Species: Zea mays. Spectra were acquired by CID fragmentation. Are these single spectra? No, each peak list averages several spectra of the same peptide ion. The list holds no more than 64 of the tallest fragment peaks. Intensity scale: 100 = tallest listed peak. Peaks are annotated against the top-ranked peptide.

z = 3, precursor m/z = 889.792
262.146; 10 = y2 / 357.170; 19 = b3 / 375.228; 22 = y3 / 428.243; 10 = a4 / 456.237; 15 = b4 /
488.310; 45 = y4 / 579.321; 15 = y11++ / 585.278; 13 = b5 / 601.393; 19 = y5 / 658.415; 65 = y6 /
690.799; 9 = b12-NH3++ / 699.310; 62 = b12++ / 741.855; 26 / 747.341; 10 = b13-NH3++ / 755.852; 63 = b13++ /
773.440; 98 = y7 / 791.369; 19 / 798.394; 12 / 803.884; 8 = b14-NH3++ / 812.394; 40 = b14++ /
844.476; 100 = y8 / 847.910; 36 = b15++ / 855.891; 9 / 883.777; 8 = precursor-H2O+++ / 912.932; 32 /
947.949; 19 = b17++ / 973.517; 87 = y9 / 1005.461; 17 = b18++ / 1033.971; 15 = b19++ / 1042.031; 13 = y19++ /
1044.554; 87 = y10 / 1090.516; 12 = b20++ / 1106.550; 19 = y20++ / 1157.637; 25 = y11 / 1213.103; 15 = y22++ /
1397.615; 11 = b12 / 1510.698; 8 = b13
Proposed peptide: IENVEGLNHFDEILAEADGIILSR
Assignment confidence: near certain
Other possibilities: none found
PTMs: none
Calculated monoisotopic mass: 2666.3552 Da
Intensity explained: 91%